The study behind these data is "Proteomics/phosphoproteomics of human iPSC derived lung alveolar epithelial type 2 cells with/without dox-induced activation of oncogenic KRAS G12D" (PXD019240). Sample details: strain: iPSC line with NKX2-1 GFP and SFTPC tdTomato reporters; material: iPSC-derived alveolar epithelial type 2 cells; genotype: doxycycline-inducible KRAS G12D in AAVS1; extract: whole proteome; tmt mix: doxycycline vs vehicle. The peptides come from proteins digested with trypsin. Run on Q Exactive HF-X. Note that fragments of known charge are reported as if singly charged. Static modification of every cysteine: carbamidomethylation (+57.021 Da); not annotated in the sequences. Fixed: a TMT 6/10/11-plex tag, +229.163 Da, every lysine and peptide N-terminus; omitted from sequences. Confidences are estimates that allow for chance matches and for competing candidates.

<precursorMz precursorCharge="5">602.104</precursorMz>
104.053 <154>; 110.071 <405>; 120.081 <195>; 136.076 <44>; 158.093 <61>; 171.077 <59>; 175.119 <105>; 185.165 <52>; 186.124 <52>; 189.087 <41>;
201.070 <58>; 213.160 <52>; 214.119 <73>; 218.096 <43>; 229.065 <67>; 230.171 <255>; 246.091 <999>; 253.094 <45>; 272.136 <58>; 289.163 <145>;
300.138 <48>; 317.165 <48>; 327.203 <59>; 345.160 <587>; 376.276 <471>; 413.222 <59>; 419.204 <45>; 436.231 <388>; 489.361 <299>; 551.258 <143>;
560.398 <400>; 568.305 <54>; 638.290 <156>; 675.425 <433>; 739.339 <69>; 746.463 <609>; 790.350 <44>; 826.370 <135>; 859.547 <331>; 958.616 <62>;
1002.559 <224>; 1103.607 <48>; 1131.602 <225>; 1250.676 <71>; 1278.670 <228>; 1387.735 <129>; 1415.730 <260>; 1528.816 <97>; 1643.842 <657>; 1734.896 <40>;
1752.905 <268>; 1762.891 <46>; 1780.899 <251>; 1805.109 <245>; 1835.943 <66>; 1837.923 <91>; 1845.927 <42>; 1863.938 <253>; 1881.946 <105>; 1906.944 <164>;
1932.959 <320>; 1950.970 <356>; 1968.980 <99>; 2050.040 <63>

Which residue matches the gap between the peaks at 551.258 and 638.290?
Here the gap is 87.032, a match for serine (S) with its residue mass of 87.032.

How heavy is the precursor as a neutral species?
Taking the proton mass 1.00728 off the m/z and then multiplying by 5 gives 3005.484 Da.

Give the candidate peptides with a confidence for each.
#1 FVRPSADEFHLDHTSVLSTSDFGGR - 0.99

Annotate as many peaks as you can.
immonium H 110.071; immonium F 120.081; y1-NH3 158.093; internal TS-H2O 171.077; y1 175.119; internal VL-CO 185.165; internal TS 189.087; internal VL 213.160; tag ion 230.171; internal DH 253.094; y3-NH3 272.136; y3 289.163; y4-NH3 419.204; y4 436.231; y5 551.258; y6 638.290; y7 739.339; y8 826.370; b7 1002.559; a8 1103.607; b8 1131.602; a9 1250.676; b9 1278.670; a10 1387.735; b10 1415.730; b11 1528.816; b12 1643.842; a13 1752.905; b13-H2O 1762.891; b13 1780.899; b14-H2O 1863.938; b14 1881.946; b15-H2O 1950.970; b15 1968.980; b16-H2O 2050.040

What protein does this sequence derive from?
Rho GTPase-activating protein 35 (ARHGAP35, Q9NRY4), residues 42 to 66.